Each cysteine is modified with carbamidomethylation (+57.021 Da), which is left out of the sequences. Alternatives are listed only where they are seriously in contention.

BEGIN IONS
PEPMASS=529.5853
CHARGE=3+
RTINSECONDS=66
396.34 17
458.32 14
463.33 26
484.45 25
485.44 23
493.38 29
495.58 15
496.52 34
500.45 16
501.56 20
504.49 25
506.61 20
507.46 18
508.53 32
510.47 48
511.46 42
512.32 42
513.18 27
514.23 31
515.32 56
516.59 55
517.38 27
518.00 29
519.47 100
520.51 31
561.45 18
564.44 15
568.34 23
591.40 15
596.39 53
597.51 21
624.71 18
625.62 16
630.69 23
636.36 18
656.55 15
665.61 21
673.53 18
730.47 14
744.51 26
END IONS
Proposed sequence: GPQLPAPNMLMM(+15.99)DR
Assignment confidence: weak
Competing matches: GPQLPAPNMLM(+15.99)MDR - very weak; GPQLPAPNM(+15.99)LMMDR - very weak
The peaks do not settle the modification site.
Identified fragments for the leading candidate:
396.34,b4
493.38,b5
510.47,b10++
564.44,b6
568.34,y4
596.39,y10++

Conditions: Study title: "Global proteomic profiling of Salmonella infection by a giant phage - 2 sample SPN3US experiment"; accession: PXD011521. Proteins were digested with trypsin. Mass spectrometer used: LTQ Orbitrap Velos. Fragments were measured at unit resolution, so match them within 0.5 m/z.